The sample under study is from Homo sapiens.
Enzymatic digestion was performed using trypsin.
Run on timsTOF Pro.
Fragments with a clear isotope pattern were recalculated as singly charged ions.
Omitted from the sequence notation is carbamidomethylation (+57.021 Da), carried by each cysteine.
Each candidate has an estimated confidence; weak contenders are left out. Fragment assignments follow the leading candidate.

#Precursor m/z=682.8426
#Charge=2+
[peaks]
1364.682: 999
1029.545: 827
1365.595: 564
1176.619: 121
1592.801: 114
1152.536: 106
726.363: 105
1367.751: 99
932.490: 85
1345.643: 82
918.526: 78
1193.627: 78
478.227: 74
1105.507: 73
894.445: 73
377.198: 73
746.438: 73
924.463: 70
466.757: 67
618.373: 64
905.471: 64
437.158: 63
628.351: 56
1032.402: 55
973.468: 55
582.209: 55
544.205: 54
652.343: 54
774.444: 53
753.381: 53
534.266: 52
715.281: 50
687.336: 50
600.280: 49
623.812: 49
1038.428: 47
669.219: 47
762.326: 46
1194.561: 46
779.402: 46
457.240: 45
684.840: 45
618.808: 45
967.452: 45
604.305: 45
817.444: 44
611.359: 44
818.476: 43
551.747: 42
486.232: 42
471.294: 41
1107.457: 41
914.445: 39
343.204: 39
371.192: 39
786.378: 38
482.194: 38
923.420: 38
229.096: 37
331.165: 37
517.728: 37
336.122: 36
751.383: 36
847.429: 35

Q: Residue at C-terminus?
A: R = arginine.

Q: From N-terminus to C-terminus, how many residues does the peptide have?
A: 12 residues long.

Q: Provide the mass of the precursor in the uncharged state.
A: Subtract 1.00728 from the m/z and multiply the result by 2: 1363.671 Da.

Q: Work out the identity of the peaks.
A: 343.204: y3, 471.294: y4, 618.373: y5, 746.438: y6, 932.490: y8, 466.757: y8 2+, 1029.545: y9, 1176.619: y10, 551.747: b10-NH3 2+, 1364.682: prec

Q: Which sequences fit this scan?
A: GMFPGEQFKPAR - very high, 99%

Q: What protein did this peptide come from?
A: 1-acyl-sn-glycerol-3-phosphate acyltransferase gamma (AGPAT3, Q9NRZ7), residues 292 to 303.

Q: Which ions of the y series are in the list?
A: y3, y4, y5, y6, y8, y9 and y10.